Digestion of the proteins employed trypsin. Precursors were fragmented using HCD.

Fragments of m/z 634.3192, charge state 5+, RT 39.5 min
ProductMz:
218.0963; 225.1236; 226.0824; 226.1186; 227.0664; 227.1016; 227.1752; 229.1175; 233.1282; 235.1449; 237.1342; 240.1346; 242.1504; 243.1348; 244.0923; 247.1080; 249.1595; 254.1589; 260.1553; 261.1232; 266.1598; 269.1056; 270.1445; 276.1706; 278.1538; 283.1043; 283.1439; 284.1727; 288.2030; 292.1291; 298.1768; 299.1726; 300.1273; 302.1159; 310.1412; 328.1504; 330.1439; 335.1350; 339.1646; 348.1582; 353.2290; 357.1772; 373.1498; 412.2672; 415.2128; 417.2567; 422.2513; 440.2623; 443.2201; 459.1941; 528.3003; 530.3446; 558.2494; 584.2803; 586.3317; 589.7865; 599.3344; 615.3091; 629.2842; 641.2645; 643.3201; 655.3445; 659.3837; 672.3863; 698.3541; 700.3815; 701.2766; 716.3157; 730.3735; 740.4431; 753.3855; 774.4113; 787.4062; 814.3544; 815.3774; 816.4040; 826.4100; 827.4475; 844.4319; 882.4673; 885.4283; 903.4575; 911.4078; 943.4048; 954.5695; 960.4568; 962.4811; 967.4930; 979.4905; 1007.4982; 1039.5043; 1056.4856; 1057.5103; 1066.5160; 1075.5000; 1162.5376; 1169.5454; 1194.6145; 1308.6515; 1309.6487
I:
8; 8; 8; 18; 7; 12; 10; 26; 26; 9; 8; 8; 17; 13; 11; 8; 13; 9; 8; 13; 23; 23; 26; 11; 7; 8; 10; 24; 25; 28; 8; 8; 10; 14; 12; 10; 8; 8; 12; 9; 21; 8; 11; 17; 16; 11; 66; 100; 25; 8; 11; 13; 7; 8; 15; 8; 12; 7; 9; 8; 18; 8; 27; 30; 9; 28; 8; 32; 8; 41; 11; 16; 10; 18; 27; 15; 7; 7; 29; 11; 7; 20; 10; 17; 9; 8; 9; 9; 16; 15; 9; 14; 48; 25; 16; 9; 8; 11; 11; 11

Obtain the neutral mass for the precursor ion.
3166.560 Da, calculated as (m/z − 1.00728) × 5.

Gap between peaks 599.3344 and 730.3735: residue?
The residue mass of methionine (M) is 131.0405, which matches the gap of 131.0391.

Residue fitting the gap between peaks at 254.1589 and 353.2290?
gap=99.0701; residue=valine (V); residue mass=99.0684

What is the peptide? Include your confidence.
RPVSPYSGYNGQLLTSVYQPTEMALMHK
Posterior probability: 99%

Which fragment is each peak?
y2	284.1727
y3	415.2128
y4	528.3003
y5	599.3344
y6	730.3735
y8	960.4568
y9	1057.5103
b2	254.1589
b3	353.2290
b4	440.2623
b6	700.3815
b7	787.4062
b8	844.4319
b9	1007.4982
b11(2+)	589.7865
y2-18	266.1598
y6-17(2+)	357.1772
y9-18	1039.5043
y10-18(2+)	584.2803
b2-17	237.1342
b4-18	422.2513
b5-18(2+)	260.1553
b8-18	826.4100
a4	412.2672
a6	672.3863
internal GQL	299.1726
internal PTE-18	310.1412
internal PTE	328.1504
internal SPY-18	330.1439
internal GYN	335.1350
internal SPY	348.1582
internal PTEM	459.1941

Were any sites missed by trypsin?
Count: 0.